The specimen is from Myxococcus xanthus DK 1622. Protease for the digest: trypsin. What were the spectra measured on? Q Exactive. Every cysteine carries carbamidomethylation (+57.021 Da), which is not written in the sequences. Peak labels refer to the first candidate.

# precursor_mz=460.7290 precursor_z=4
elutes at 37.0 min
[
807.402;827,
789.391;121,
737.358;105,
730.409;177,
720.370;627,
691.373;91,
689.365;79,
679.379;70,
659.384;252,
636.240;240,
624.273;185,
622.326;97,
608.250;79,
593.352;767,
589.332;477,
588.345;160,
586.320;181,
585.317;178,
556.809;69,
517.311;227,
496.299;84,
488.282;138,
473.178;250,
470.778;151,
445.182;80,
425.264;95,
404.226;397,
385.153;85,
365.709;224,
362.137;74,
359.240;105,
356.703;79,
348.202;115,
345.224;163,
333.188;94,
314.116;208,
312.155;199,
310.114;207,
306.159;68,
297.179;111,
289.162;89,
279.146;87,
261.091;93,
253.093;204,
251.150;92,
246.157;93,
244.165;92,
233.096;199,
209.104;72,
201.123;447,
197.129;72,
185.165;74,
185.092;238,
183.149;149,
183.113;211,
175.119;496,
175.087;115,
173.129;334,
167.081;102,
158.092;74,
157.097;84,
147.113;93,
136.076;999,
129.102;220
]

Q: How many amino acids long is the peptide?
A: The peptide is 15 residues long.

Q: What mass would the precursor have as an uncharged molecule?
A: The m/z less the proton mass (1.00728), all multiplied by 4, is 1838.887 Da.

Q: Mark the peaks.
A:
y1 175.119
y3 425.264
y4 496.299
y5 593.352
y5^2 297.179
y6 730.409
y6^2 365.709
y8^2 470.778
b2 253.093
b3 310.114
b4 473.178
b5 636.240
b10^2 624.273
y1-NH3 158.092
a4 445.182
a5 608.250
int. PIH 348.202
imm Y 136.076

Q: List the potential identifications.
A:
#1 DHGYYYTPIHPAHLR: very strong